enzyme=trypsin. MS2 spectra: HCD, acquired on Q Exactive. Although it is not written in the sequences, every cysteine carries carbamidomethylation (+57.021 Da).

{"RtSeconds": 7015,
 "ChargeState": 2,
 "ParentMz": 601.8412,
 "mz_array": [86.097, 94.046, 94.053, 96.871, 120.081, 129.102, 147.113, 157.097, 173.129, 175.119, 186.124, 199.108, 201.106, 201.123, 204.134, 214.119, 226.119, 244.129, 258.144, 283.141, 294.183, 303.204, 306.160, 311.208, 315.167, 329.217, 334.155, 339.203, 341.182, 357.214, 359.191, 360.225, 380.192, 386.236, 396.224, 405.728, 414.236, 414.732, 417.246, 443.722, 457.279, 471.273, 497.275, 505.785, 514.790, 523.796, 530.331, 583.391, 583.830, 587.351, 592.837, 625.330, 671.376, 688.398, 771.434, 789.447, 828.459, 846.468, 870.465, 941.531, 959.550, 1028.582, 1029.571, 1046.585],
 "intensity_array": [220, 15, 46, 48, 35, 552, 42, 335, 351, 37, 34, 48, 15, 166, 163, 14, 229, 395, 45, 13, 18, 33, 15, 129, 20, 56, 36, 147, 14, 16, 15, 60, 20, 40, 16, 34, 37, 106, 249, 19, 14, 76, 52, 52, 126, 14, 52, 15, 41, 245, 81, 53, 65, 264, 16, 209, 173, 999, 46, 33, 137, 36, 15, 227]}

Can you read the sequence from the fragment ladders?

Charge 2+ and m/z 601.8412 put the neutral mass of the precursor at 1201.668 Da.

Reading from the C-terminal end, the y series starts at water plus a proton (19.018):
y1 147.113: +128.095 = K
y2 204.134: +57.021 = G
y3 303.204: +99.070 = V
y4 360.225: +57.021 = G
y5 417.246: +57.021 = G
y6 530.331: +113.085 = L/I
y7 587.351: +57.020 = G
y8 688.398: +101.047 = T
y9 789.447: +101.049 = T
y10 846.468: +57.021 = G
y11 959.550: +113.082 = L/I
y12 1046.585: +87.035 = S
From the final y ion to the full peptide (MH+): 156.09 = a gap consistent with R, or G + V

b series, reading in from the N-terminus, initial value a proton (1.007):
b? 157.097: +156.090 = a gap consistent with R, or G + V
b? 244.129: +87.032 = S
b? 357.214: +113.085 = L/I
b? 414.236: +57.022 = G

Result: <gap 156.090>SLGTTGLGGVGK, incomplete where a mass is shown. I and L are not distinguished.

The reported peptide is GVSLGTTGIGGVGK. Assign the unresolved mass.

Gap 156.090 -> GV (156.090)
The peptide's calculated mass is 1201.667 Da.

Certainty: 0.99
Peak assignments:
  86.097 Imm-L/I
  129.102 a(2)
  147.113 y(1)
  157.097 b(2)
  173.129 SL-CO internal
  186.124 y(2)-H2O
  201.123 SL internal
  204.134 y(2)
  214.119 GGV internal
  226.119 b(3)-H2O
  244.129 b(3)
  258.144 SLG internal
  294.183 y(7)²⁺
  303.204 y(3)
  329.217 a(4)
  339.203 b(4)-H2O
  357.214 b(4)
  359.191 SLGT internal
  360.225 y(4)
  396.224 b(5)-H2O
  414.236 b(5)
  414.732 y(10)-H2O²⁺
  417.246 y(5)
  471.273 y(11)-H2O²⁺
  497.275 b(6)-H2O
  514.790 y(12)-H2O²⁺
  523.796 y(12)²⁺
  530.331 y(6)
  587.351 y(7)
  592.837 precursor-H2O²⁺
  671.376 y(8)-NH3
  688.398 y(8)
  771.434 y(9)-H2O
  789.447 y(9)
  828.459 y(10)-H2O
  846.468 y(10)
  959.550 y(11)
  1028.582 y(12)-H2O
  1046.585 y(12)